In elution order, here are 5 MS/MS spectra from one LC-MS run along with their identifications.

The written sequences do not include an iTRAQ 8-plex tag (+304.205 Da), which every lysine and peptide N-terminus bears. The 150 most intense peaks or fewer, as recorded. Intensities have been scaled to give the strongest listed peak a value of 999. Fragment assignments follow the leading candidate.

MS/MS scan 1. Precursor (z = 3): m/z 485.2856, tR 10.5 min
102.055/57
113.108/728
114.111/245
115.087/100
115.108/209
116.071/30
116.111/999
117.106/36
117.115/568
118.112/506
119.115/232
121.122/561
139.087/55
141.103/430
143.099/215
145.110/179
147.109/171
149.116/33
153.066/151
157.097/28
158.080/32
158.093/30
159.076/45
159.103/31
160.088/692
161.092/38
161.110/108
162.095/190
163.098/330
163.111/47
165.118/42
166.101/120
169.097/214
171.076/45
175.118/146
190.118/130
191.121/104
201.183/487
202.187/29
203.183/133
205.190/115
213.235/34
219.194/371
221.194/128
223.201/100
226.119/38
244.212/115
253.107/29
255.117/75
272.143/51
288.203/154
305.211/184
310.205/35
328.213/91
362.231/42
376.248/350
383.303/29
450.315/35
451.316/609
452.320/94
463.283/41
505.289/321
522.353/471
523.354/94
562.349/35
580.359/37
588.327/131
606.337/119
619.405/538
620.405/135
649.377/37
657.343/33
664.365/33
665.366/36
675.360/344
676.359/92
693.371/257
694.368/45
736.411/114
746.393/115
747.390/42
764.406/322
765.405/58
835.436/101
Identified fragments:
451.32	y1 +K
522.35	y2 +A
619.41	y3 +P
310.21	y3^2+
376.25	b1 +A
505.29	b2 +E
606.34	b3 +T
693.37	b4 +S
764.41	b5 +A
835.44	b6 +A
588.33	b3-18
675.36	b4-18
746.39	b5-18
736.41	a5
102.06	immonium E
305.21	tag ion
113.11	reporter ion
114.11	reporter ion
115.11	reporter ion
116.11	reporter ion
117.11	reporter ion
117.12	reporter ion
118.11	reporter ion
119.12	reporter ion
121.12	reporter ion
452.32	y1 isotope
523.35	y2 isotope
620.41	y3 isotope
676.36	b4-18 isotope
694.37	b4 isotope
747.39	b5-18 isotope
765.41	b5 isotope
Interpretation: AETSAAPAK
Confidence: firm
Other candidates: nothing close

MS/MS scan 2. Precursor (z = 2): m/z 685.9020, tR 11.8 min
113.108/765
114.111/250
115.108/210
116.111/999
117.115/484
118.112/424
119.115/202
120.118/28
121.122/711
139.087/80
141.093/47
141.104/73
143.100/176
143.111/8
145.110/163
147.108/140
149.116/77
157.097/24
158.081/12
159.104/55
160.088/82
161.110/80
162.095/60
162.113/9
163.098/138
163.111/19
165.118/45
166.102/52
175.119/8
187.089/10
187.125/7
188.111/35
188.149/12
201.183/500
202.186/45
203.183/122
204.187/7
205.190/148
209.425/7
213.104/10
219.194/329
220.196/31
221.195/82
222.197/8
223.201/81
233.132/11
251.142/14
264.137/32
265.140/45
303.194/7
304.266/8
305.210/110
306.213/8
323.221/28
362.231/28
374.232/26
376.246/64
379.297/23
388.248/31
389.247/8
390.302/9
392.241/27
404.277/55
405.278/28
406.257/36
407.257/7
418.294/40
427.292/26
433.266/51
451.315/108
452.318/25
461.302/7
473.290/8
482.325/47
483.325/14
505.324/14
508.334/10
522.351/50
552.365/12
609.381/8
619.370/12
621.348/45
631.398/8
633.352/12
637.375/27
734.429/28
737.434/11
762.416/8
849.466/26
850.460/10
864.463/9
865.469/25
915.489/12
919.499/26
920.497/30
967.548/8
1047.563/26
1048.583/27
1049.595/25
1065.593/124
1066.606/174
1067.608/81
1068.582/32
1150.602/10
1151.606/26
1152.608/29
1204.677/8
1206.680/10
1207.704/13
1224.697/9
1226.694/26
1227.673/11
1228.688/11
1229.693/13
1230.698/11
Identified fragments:
451.32	y1 +K
522.35	y2 +A
609.38	y3 +S
404.28	b1 +V
505.32	b2 +T
762.42	b4 +QE
849.47	b5 +S
920.50	b6 +A
734.43	a4
305.21	tag ion
113.11	reporter ion
114.11	reporter ion
115.11	reporter ion
116.11	reporter ion
117.12	reporter ion
118.11	reporter ion
119.12	reporter ion
120.12	reporter ion
121.12	reporter ion
306.21	tag ion isotope
405.28	b1 isotope
452.32	y1 isotope
Interpretation: VTQESAK
Confidence: good
Other candidates: nothing close

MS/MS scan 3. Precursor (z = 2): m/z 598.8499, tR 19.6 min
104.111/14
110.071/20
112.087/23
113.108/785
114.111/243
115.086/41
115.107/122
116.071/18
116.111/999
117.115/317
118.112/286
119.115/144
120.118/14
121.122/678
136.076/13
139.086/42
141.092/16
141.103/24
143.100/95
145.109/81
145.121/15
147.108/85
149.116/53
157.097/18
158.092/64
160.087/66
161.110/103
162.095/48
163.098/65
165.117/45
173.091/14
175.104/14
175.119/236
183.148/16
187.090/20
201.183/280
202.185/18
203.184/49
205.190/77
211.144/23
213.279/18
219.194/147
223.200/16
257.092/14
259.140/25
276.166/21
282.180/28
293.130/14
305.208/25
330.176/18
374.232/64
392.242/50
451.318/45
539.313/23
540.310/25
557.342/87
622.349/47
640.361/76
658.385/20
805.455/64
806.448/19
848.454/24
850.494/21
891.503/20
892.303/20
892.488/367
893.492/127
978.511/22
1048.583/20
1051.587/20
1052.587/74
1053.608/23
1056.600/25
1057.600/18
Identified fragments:
175.12	y1 +R
276.17	y2 +T
557.34	y5 +PLA
658.39	y6 +T
805.46	y7 +F
392.24	b1 +S
539.31	b2 +F
640.36	b3 +T
850.49	b5 +PL
158.09	y1-17
259.14	y2-17
330.18	y3-17
540.31	y5-17
622.35	b3-18
282.18	int PLA
112.09	immonium R-17
113.11	reporter ion
114.11	reporter ion
115.11	reporter ion
116.11	reporter ion
117.12	reporter ion
118.11	reporter ion
119.12	reporter ion
120.12	reporter ion
121.12	reporter ion
Interpretation: SFTPLATR
Confidence: firm
Other candidates: nothing close

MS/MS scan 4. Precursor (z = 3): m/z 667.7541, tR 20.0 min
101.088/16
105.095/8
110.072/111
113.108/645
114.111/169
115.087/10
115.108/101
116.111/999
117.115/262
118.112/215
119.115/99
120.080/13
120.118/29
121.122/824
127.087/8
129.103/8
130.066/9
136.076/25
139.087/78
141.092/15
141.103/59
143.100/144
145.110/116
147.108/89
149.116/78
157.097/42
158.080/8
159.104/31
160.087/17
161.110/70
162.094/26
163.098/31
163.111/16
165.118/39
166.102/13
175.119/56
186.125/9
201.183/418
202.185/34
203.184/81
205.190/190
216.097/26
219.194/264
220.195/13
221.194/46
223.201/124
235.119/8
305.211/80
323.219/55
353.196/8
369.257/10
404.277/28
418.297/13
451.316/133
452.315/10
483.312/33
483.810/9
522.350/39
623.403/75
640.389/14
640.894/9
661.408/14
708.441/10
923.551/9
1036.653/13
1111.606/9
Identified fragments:
451.32	y1 +K
522.35	y2 +A
623.40	y3 +T
923.55	y6 +SNV
369.26	b1^2+ +K
483.31	b3^2+ +LD
640.39	b6^2+ +LSN
305.21	tag ion
113.11	reporter ion
114.11	reporter ion
115.11	reporter ion
116.11	reporter ion
117.12	reporter ion
118.11	reporter ion
119.12	reporter ion
120.12	reporter ion
121.12	reporter ion
452.32	y1 isotope
483.81	b3^2+ isotope
640.89	b6^2+ isotope
Interpretation: KLDLSNVTAK
Confidence: good
Other candidates: nothing close

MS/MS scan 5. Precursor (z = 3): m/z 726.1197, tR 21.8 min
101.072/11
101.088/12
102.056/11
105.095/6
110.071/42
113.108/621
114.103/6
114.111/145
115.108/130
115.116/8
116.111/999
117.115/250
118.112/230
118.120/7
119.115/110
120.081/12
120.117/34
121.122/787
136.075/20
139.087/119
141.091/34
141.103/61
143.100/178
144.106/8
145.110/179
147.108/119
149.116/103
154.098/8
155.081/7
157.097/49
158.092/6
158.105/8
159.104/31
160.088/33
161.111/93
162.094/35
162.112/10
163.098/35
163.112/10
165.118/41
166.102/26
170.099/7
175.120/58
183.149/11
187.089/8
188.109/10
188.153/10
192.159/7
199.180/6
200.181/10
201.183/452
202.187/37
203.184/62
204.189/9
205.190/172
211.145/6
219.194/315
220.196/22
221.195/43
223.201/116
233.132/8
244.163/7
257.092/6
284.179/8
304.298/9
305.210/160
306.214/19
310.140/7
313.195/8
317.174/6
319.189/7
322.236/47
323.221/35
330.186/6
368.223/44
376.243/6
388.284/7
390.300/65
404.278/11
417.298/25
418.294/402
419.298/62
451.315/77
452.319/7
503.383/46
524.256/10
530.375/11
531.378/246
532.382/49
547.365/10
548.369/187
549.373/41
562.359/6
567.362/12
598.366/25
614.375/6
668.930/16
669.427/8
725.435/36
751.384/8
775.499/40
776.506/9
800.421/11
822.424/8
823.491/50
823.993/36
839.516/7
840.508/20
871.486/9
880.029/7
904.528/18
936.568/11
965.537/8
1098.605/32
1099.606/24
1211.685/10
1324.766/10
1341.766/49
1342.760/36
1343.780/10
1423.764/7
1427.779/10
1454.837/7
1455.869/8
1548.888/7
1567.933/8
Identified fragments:
451.32	y1 +K
548.37	y2 +P
775.50	y5 +GGL
904.53	y6 +E
668.93	y7^2+ +K
1548.89	y9 +PD
823.49	y10^2+ +P
880.03	y11^2+ +L
418.29	b1 +I
531.38	b2 +L
840.51	b5 +PPD
390.30	a1
503.38	a2
310.14	int PPD
102.06	immonium E
305.21	tag ion
113.11	reporter ion
114.10	reporter ion
114.11	reporter ion
115.11	reporter ion
115.12	reporter ion
116.11	reporter ion
117.12	reporter ion
118.11	reporter ion
118.12	reporter ion
119.12	reporter ion
120.12	reporter ion
121.12	reporter ion
306.21	tag ion isotope
419.30	b1 isotope
452.32	y1 isotope
532.38	b2 isotope
549.37	y2 isotope
669.43	y7^2+ isotope
776.51	y5 isotope
823.99	y10^2+ isotope
Interpretation: ILPPDKEGGLPK
Confidence: firm
Other candidates: nothing close

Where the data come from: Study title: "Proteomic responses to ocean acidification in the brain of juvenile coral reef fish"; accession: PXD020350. The specimen is from Acanthochromis polyacanthus. Sample conditions: material: whole brain; time: juvenile, 5 weeks old; extract: protein, tryptic peptides, SCX fractionated; mixed channels: control and elevated CO2 (short-term, long-term, inter-generational) for sensitive and tolerant parental phenotypes. The proteins were cleaved with trypsin. Acquisition was done on Q Exactive HF.